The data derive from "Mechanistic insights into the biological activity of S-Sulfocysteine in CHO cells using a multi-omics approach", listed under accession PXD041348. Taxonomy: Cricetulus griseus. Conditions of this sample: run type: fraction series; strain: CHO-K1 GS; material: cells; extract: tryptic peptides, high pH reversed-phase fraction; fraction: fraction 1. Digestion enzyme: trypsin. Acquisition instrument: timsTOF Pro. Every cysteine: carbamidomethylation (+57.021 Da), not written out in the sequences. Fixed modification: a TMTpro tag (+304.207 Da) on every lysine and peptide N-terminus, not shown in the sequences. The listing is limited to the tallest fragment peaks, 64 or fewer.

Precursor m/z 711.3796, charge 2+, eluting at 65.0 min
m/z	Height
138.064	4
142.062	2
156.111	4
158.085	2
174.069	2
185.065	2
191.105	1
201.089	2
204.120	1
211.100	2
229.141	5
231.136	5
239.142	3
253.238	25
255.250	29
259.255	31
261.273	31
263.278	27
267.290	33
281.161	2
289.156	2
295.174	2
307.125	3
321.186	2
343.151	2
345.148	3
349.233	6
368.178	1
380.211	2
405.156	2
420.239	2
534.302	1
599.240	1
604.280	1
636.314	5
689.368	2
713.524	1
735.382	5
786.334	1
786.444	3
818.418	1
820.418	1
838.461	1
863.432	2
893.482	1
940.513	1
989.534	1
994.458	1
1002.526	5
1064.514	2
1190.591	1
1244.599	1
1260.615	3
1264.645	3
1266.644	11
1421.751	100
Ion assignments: 1421.75 (precursor+), 1002.53 (y(9)+), 735.38 (b(4)+), 636.31 (b(3)+), 786.44 (y(7)+), 863.43 (b(5)+), 420.24 (b(1)+)
Assignment: DSEVQEAALR
Confidence: very likely
Modifications: only the fixed ones; Formula: C53[13C]7H101N15[15N]2O22; Precursor error: -2.5 ppm; Share of listed intensity explained: 31%; Bond coverage: 4 of 9; Protein: TATA element modulatory factor (Tmf1, G3GS63); Protein positions: 679-688; Protein's organism: Cricetulus griseus; Order not shown by the fragments: S2-E3, E6-R10